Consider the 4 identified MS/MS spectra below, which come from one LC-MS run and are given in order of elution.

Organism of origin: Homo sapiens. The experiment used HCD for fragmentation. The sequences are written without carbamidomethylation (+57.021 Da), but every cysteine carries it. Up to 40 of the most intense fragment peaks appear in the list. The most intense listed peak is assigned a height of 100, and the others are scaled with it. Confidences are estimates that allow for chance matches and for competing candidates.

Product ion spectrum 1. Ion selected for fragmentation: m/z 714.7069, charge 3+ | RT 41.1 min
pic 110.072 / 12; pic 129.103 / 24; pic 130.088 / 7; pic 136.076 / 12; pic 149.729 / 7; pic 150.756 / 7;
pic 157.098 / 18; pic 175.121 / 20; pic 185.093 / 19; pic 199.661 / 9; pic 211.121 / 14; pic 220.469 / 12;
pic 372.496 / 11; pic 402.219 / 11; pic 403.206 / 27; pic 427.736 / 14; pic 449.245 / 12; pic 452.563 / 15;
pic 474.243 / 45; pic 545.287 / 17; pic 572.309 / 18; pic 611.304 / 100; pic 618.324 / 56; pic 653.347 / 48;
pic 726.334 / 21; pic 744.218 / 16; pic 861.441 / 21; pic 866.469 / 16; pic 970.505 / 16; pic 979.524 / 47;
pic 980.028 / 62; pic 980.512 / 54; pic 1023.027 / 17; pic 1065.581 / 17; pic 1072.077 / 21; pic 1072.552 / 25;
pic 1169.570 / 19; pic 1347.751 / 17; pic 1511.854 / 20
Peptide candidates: {"PSPEQLRPGDLILDHAGGNR": "high"}
Mods: none | Protein match: Uracil phosphoribosyltransferase homolog (UPRT, Q96BW1) | Taxon: Homo sapiens
What each peak is: 611.304 y(6), 980.028 y(18)^2 isotope, 653.347 y(18)^3, 979.524 y(18)^2, 474.243 y(5), 403.206 y(4), 726.334 y(7), 861.441 b(16)-H2O^2, 175.121 y(1), 185.093 b(2), 157.098 a(2), 1023.027 y(19)^2, 1065.581 y(10), 866.469 y(16)^2, 970.505 y(18)-H2O^2, 110.072 immonium H

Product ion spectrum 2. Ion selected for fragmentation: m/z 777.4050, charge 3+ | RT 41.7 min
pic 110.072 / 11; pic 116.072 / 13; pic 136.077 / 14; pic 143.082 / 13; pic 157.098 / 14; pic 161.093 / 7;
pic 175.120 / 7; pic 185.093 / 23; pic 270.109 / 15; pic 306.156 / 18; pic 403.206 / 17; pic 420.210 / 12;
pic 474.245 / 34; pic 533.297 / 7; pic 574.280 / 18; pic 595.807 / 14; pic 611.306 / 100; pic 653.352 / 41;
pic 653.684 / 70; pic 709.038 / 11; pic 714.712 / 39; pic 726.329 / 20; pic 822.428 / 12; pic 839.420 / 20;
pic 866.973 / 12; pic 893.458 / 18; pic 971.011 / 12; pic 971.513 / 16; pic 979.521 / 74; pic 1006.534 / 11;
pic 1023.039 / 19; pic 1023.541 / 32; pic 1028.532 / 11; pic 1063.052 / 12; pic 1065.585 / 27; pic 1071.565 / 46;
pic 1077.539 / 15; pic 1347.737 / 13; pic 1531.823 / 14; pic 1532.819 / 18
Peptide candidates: {"STPSPEQLRPGDLILDHAGGNR": "high"}
Mods: none | Protein match: Uracil phosphoribosyltransferase homolog (UPRT, Q96BW1) | Taxon: Homo sapiens
What each peak is: 611.306 y(6), 979.521 y(18)^2, 1071.565 y(20)^2, 714.712 y(20)^3, 474.245 y(5), 1023.541 y(19)^2 isotope, 1065.585 y(10), 185.093 PS internal, 839.420 y(8), 726.329 y(7), 1023.039 y(19)^2, 306.156 y(6)^2, 403.206 y(4), 971.513 y(18)-NH3^2 isotope, 270.109 PGD internal, 157.098 PS-CO internal, 420.210 y(8)^2, 971.011 y(18)-NH3^2, 1063.052 y(20)-NH3^2, 110.072 immonium H, 161.093 a(2), 533.297 y(10)^2, 175.120 y(1)

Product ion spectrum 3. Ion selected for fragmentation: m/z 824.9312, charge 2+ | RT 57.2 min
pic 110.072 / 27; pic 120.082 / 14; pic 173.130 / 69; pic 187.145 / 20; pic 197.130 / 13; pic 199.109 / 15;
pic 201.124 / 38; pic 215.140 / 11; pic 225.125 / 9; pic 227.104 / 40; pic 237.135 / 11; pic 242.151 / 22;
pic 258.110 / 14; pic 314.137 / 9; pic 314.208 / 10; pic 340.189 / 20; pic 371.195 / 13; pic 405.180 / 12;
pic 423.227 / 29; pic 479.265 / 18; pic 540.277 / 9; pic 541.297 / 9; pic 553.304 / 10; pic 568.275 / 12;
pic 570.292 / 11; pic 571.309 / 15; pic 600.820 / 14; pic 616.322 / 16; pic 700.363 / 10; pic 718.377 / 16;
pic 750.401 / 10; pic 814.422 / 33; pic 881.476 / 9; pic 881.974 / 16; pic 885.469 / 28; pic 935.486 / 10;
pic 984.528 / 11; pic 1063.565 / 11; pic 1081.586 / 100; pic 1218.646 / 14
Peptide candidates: {"TTEVHPVAPTHFGQK": "very high"}
Mods: none | Protein match: Uracil phosphoribosyltransferase homolog (UPRT, Q96BW1) | Taxon: Homo sapiens
What each peak is: 1081.586 y(10), 814.422 y(7), 885.469 y(8), 110.072 immonium H, 479.265 y(4), 616.322 y(5), 199.109 PT internal, 120.082 immonium F, 1218.646 y(11), 600.820 y(11)-H2O^2, 197.130 PV internal, 568.275 b(5), 1063.565 y(10)-H2O, 237.135 VH internal, 984.528 y(9), 541.297 y(10)^2, 314.137 b(3)-H2O

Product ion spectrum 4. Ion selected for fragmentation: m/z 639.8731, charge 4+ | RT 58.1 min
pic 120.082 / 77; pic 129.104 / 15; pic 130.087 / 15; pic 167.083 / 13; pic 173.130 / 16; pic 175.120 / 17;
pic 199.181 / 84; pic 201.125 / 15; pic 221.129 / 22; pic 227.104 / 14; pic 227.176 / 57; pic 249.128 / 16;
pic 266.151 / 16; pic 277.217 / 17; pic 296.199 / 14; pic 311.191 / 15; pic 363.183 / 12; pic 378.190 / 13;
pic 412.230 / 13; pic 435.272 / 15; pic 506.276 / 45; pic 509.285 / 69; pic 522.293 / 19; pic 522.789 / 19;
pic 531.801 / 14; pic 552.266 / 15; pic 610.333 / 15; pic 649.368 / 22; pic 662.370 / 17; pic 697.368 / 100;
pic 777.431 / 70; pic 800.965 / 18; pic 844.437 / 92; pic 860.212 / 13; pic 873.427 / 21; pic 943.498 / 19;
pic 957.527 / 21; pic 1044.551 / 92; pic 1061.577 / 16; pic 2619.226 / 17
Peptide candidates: {"LIEHGVQPSVIILLSLFSTPHGAK": "high"}
Mods: none | Protein match: Uracil phosphoribosyltransferase homolog (UPRT, Q96BW1) | Taxon: Homo sapiens
What each peak is: 697.368 y(7), 844.437 y(8), 1044.551 y(10), 199.181 a(2), 120.082 immonium F, 777.431 b(7), 509.285 y(5), 227.176 b(2), 649.368 b(6), 957.527 y(9), 943.498 b(9)-H2O, 201.125 y(2)-NH3, 130.087 y(1)-NH3, 610.333 y(6), 129.104 y(1)-H2O, 412.230 y(4)